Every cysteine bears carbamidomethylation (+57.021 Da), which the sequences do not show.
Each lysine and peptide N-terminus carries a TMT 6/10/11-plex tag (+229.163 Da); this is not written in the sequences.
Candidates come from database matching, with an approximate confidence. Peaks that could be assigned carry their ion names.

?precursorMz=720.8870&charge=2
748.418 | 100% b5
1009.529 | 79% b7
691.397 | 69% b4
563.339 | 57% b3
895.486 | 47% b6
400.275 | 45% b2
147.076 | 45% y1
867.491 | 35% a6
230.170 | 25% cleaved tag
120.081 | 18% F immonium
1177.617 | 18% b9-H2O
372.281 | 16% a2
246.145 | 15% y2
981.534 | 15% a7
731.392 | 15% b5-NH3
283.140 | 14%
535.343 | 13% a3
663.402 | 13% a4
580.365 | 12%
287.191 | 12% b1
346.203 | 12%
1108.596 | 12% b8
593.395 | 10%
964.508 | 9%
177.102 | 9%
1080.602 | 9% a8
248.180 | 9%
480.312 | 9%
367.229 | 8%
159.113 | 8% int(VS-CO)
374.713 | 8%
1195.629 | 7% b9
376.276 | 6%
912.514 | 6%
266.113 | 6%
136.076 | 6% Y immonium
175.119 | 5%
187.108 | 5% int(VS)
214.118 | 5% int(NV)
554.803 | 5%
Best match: GLYQGFNVSVQ (high, 99%)
Modified residues: only the fixed ones
Molecular formula: C63[13C]4H102N15[15N]O19
Calculated monoisotopic mass: 1439.7612 Da
Precursor mass error: -1.2 ppm
Share of listed intensity explained: 84%
Species: Mus musculus
Neutral mass: 1439.759 Da
Specificity: one end was not made by the enzyme

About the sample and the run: The sample derives from Mus musculus. Experimental condition: material: jejunal tissue. The peptides come from proteins digested with trypsin. Recorded with HCD fragmentation (instrument: Orbitrap Fusion Lumos).